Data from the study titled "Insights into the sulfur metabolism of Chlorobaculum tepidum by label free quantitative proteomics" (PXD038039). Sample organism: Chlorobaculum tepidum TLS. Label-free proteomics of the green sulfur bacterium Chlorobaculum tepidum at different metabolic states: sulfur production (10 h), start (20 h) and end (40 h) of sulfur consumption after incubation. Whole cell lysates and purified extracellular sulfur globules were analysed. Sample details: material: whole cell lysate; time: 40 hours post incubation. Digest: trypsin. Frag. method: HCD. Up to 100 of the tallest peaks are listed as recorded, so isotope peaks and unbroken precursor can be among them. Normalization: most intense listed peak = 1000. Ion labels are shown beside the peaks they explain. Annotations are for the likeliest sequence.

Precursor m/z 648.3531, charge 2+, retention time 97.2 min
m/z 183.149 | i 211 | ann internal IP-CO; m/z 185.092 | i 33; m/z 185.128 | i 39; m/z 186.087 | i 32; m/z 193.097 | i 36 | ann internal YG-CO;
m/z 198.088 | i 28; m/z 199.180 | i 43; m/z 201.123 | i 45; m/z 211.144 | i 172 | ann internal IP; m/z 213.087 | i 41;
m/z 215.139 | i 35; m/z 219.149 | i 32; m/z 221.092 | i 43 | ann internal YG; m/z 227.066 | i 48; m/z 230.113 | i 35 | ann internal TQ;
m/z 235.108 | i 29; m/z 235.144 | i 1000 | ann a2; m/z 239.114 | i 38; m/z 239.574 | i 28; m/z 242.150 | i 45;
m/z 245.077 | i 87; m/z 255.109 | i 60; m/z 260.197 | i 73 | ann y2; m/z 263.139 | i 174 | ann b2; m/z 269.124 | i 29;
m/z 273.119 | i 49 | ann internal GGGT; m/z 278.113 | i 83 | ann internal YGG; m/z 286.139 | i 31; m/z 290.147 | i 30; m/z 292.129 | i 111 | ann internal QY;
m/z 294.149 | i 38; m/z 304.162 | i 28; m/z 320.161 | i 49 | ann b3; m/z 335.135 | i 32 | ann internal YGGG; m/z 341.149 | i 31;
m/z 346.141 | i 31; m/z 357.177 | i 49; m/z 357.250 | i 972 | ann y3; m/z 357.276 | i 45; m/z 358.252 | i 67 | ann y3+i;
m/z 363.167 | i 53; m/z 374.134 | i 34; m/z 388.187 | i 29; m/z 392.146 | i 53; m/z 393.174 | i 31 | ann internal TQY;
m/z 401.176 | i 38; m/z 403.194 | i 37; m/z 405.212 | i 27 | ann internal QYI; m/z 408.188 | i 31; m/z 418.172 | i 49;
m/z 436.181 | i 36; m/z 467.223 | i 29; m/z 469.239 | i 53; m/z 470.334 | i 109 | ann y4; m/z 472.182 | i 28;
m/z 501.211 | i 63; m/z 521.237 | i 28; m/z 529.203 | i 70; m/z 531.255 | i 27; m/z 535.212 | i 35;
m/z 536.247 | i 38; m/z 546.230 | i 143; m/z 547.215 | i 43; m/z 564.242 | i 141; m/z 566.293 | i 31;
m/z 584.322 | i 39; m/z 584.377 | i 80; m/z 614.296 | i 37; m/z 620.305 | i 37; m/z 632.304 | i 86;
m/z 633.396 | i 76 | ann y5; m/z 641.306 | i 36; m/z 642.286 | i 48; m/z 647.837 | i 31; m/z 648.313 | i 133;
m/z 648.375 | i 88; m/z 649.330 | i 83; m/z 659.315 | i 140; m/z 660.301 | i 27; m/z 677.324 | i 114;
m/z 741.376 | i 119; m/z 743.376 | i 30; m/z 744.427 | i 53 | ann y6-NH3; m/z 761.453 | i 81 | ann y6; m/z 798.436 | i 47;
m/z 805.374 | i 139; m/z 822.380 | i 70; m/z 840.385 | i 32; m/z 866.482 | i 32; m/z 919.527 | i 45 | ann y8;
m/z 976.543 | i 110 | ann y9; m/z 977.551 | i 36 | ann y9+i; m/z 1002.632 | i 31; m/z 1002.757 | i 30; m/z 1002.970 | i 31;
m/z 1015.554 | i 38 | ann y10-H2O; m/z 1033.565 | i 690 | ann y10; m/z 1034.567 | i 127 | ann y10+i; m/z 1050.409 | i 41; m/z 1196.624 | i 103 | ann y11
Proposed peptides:
  VYGGGTQYIPIK 99%
Formula: C61H94N14O17
Error: -0.4 ppm
Share of listed intensity explained: 56%
Cleavages seen: 9 of 11
Protein match: Protein translocase subunit SecY (secY, Q8KAJ1)
Location: 255-266